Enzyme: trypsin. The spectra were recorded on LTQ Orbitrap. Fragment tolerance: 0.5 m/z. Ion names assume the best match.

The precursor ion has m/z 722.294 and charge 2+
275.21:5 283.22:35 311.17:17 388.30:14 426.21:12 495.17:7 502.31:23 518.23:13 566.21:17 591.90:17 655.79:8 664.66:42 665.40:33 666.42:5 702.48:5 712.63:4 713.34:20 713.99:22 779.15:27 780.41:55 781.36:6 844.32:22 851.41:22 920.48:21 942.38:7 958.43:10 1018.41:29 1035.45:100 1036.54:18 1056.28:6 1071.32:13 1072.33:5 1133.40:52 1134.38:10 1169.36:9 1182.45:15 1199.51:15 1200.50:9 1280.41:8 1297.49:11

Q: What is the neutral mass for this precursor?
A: Using (m/z − 1.00728) × 2, the mass is 1442.573 Da.

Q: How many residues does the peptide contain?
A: 11 residues long.

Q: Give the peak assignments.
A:
* 275.21 = y2
* 283.22 = a2
* 311.17 = b2
* 388.30 = y3
* 426.21 = b3
* 495.17 = b4-H3PO4
* 502.31 = y4
* 518.23 = y9-H3PO4++
* 566.21 = b5-H3PO4
* 591.90 = y10-H3PO4++
* 665.40 = y5
* 666.42 = y5 isotope
* 713.34 = precursor-H2O++
* 779.15 = b6
* 780.41 = y6
* 781.36 = y6 isotope
* 844.32 = b7-H3PO4
* 851.41 = y7
* 920.48 = y8-H3PO4
* 942.38 = b7
* 958.43 = b8-H3PO4
* 1018.41 = y8
* 1035.45 = y9-H3PO4
* 1036.54 = y9-H3PO4 isotope
* 1056.28 = b8
* 1071.32 = b9-H3PO4
* 1072.33 = b9-H3PO4 isotope
* 1133.40 = y9
* 1134.38 = y9 isotope
* 1169.36 = b9
* 1182.45 = y10-H3PO4
* 1199.51 = b10-H3PO4
* 1200.50 = b10-H3PO4 isotope
* 1297.49 = b10

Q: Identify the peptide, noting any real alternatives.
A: YFDS[Phospho]ADYNLQK (confidence 99%)

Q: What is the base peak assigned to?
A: At m/z 1035.45 the ion is y9-H3PO4, which denotes the last 9 residues (DSADYNLQK), charge 1+ after loss of phosphoric acid.

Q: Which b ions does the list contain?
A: b2, b3, b6, b7, b8, b9 and b10.

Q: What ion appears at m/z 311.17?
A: The annotation at m/z 311.17 is b2, which stands for the first 2 residues (YF), charge 1+.